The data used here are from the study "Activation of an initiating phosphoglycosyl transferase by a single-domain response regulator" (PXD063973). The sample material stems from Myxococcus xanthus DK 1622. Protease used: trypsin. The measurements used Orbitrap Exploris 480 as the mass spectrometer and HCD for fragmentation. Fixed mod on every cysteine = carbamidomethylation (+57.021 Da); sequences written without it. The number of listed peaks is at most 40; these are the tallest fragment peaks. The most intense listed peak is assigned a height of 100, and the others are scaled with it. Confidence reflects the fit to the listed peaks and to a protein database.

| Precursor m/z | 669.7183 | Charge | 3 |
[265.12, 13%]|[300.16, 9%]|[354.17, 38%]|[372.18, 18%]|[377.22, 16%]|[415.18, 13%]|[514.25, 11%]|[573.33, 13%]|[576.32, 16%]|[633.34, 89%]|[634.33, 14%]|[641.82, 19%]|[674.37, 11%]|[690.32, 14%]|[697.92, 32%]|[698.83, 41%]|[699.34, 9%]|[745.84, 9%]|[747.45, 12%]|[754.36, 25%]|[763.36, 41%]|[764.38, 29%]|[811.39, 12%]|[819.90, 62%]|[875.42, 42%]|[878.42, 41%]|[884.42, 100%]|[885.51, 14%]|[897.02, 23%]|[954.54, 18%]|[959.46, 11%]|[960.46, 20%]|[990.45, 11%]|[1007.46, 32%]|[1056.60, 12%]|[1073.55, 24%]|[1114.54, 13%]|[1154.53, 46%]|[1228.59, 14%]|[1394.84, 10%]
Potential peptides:
1) VDGELVPLKTAPLTPVETK	fairly confident
Elemental formula: C91H155N21O29
Calculated mass: 2006.1300 Da
Bond coverage: 7 of 18
Measured neutral mass: 2006.133 Da
Residues the ladder does not order: G3-L5, P7-K9, T10-L13, P15-K19
Explained peaks: b5 (514.25) | y5 (573.33) | y6 (674.37) | y13++ (697.92) | y14++ (747.45) | y17++ (897.02) | y18++ (954.54) | y10 (1056.60) | y13 (1394.84)
Probable second peptide in the scan: EIELENKFENMGAQMVK (3+), giving b3 (372.18) | y3 (377.22) | y5 (576.32) | y6 (633.34) | y7 (764.38) | y8 (878.42) | y9 (1007.46) | y10 (1154.53)